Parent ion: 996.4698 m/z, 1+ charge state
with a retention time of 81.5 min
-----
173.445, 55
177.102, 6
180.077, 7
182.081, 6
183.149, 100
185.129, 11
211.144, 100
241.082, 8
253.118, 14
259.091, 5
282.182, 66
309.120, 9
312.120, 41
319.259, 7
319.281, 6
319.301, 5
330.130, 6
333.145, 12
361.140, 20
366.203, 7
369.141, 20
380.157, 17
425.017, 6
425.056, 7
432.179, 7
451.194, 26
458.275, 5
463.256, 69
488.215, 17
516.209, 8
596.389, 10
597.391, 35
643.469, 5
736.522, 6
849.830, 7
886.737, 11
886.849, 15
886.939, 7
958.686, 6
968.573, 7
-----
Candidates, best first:
  EEAGFPLAY [99%]
Mods: none
Calculated mass: 995.4600 Da
Mass error: +2.5 ppm
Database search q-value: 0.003
Source protein: N-acetyllactosaminide beta-1,6-N-acetylglucosaminyl-transferase (GCNT2, Q8N0V5)
Location: 91-99
Protein's organism: Homo sapiens
Precursor neutral mass: 995.463 Da
Order not shown by the fragments: G4-F5
Fragment ions: y4 463.256, b4-H2O 369.141, y2 253.118, b5-H2O 516.209, y3 366.203, y1 182.081, b3 330.130, b2 259.091

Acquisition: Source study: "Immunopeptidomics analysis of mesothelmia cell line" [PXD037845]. Source species: Homo sapiens. Undigested sample; no protease applied. Analysis was carried out on Orbitrap Fusion.